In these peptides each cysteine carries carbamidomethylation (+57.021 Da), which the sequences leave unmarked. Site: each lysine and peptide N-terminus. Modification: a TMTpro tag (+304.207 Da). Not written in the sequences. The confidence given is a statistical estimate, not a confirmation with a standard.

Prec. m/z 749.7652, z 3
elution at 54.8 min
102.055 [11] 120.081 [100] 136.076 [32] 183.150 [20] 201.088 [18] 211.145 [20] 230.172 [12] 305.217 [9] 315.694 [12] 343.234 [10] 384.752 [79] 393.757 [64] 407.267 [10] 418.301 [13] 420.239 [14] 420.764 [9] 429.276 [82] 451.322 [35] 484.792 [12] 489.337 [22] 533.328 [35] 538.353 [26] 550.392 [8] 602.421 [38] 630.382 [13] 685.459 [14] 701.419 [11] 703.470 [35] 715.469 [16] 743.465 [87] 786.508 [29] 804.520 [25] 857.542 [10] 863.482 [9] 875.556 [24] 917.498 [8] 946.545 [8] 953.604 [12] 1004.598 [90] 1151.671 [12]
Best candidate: DLPIPIITYDTYSK
Match probability: 0.99
Runners-up: none
Mods: only the fixed ones; Formula: C93[13C]14H169N17[15N]4O30; Share of listed intensity explained: 27%; Bonds covered: 9 of 13; Species: Mus musculus; Order not fixed by the main ion series: P5-I6, I7-Y9, D10-T11
Fragment matches: 743.465 b4 | 533.328 b2 | 451.322 y1 | 136.076 imm(Y) | 538.353 y2 | 715.469 a4 | 420.239 b1 | 630.382 b3 | 953.604 b6 | 701.419 y3 | 305.217 whole tag | 917.498 y5

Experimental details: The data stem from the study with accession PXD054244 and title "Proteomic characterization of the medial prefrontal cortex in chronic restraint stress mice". Sampled organism(s): Mus musculus. Sample conditions: material: medial prefrontal cortex. The sample was digested using trypsin. For these measurements the instrument was Orbitrap Fusion Lumos.